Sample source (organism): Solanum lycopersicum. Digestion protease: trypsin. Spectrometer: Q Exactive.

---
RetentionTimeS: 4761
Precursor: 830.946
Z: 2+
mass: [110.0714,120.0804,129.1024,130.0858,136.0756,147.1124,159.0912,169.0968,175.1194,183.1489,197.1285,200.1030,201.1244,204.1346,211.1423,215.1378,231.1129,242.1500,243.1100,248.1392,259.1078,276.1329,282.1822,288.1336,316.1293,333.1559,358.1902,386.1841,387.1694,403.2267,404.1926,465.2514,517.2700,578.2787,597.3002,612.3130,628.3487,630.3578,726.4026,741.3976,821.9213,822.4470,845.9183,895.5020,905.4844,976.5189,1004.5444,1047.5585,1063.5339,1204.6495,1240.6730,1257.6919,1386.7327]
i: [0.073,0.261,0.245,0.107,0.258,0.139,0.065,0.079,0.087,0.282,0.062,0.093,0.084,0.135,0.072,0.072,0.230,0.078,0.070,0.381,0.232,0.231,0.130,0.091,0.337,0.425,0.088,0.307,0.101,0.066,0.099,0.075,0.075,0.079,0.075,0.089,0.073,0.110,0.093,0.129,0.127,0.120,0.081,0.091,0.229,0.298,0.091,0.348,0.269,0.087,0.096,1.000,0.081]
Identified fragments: 120.0804 imm. F; 129.1024 y1-H2O; 130.0858 y1-NH3; 147.1124 y1; 169.0968 internal AP; 183.1489 internal PL-CO; 211.1423 internal PL; 242.1500 internal QL; 243.1100 internal NQ; 248.1392 a2; 259.1078 b2-NH3; 276.1329 b2; 282.1822 internal APL; 316.1293 b3-NH3; 333.1559 b3; 386.1841 b4-H2O; 387.1694 b4-NH3; 403.2267 y3; 404.1926 b4; 517.2700 y4; 597.3002 b6-NH3; 628.3487 internal PLAAFQ; 630.3578 y5; 741.3976 y6-NH3; 905.4844 y7; 976.5189 y8; 1047.5585 y9; 1240.6730 y11-NH3; 1257.6919 y11
Best match: QFGAPLAAFQLNQQK
Confidence: 50%
Competing matches: QFGAPLAAFQINQQK (prob. 50%)
The I/L forms fit the peaks equally well.
Precursor neutral mass: 1659.877 Da